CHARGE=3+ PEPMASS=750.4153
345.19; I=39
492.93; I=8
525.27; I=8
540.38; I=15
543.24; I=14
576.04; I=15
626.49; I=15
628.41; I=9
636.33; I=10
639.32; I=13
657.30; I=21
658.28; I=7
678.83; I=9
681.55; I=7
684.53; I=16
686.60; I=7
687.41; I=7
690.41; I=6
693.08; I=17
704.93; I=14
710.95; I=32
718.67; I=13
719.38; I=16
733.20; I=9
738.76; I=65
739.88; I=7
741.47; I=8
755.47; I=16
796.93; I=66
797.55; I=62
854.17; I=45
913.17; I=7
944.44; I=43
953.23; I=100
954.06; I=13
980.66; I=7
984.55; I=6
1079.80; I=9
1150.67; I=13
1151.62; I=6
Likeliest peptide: (tmt)-IIEVAPQVATQNVNPTPGAT
Confidence: 0.90
Theoretical neutral mass: 2248.2266 Da; Mass error: -1.1 ppm; Share of listed intensity explained: 54%; Protein's organism: Rattus norvegicus; Observed mass: 2248.224 Da; Specificity: one end was not made by the enzyme; Order not fixed by the main ion series: I1-V4, P6-Q7, Q11-V13, P15-T16, P17-T20
Fragment annotation: {"345.19": "y4", "543.24": "y6 +PT", "657.30": "y7 +N", "684.53": "b4", "755.47": "b5 +A", "980.66": "b7 +PQ", "1079.80": "b8 +V", "540.38": "b8++", "1150.67": "b9 +A", "576.04": "b9++", "626.49": "b10++ +T", "796.93": "b13++ +QNV", "854.17": "b14++ +N", "953.23": "b16++ +PT", "525.27": "y6-H2O", "639.32": "y7-H2O", "681.55": "b11-H2O++", "658.28": "y7 13C", "1151.62": "b9 13C"}

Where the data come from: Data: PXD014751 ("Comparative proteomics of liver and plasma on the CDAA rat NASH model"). Organism(s): Rattus norvegicus. Recorded for this sample: strain: Han Wistar (RjHan:WI); time: 12 weeks on diet; diet: CDAA and CSAA animals mixed in one TMT plex. Cleaved with trypsin. Peptides were fragmented with CID and the spectra were recorded on Orbitrap Fusion Lumos. Expect fragment mass errors of up to 0.5 m/z.